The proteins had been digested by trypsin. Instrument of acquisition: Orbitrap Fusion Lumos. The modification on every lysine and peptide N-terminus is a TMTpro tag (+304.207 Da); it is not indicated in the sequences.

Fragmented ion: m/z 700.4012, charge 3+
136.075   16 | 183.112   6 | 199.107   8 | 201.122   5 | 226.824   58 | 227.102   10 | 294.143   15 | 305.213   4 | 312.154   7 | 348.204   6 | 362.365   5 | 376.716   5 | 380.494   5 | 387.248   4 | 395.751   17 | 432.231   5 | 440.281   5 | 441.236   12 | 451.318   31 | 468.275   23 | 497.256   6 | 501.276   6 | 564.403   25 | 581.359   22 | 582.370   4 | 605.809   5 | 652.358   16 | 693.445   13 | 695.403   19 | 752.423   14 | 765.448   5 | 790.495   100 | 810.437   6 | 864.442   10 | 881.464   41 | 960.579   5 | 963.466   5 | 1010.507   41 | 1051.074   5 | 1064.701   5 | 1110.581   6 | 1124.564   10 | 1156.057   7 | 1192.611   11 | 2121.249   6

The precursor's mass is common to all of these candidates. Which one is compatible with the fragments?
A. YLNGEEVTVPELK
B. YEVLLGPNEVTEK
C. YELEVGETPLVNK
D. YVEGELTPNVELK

Candidate A.

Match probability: 99%
Peak annotations:
imm Y	136.075
int. VT-H2O	183.112
int. PE-CO	199.107
int. VT	201.122
int. PE	227.102
whole tag	305.213
y4 2+	395.751
a1	440.281
y1	451.318
b1	468.275
y2	564.403
b2	581.359
y3	693.445
b3	695.403
b4	752.423
y4	790.495
b5-NH3	864.442
b5	881.464
b6	1010.507
b8-H2O	1192.611